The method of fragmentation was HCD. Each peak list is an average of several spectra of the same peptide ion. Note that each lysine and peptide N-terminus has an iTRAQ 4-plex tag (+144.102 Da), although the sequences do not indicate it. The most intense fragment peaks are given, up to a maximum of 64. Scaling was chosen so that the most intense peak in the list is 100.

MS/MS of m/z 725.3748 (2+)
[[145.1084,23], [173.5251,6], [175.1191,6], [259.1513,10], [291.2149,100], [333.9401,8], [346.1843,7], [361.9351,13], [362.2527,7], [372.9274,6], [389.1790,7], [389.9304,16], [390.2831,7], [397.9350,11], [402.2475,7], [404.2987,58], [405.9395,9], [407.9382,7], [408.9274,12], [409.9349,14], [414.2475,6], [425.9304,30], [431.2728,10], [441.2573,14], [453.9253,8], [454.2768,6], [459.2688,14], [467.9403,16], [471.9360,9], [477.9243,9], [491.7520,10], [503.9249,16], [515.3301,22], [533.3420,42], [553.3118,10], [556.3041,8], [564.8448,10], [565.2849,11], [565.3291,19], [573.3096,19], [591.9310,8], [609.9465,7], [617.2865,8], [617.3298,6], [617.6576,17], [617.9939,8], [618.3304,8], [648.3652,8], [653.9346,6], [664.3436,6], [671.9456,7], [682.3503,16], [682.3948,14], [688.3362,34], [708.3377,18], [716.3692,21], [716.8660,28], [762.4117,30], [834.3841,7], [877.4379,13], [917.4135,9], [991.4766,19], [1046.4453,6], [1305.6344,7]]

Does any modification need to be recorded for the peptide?
Nope.

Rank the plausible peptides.
NSINDNDELK
Est. probability: 99%

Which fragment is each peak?
m/z 291.2149: y1 +K
m/z 404.2987: y2 +L
m/z 533.3420: y3 +E
m/z 648.3652: y4 +D
m/z 762.4117: y5 +N
m/z 877.4379: y6 +D
m/z 991.4766: y7 +N
m/z 259.1513: b1 +N
m/z 346.1843: b2 +S
m/z 459.2688: b3 +I
m/z 573.3096: b4 +N
m/z 688.3362: b5 +D
m/z 917.4135: b7 +ND
m/z 1046.4453: b8 +E
m/z 515.3301: y3-H2O
m/z 441.2573: b3-H2O
m/z 431.2728: a3
m/z 716.3692: prec-H2O++
m/z 716.8660: prec-NH3++
m/z 145.1084: tag ion

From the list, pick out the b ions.
b1, b2, b3, b4, b5, b7 and b8.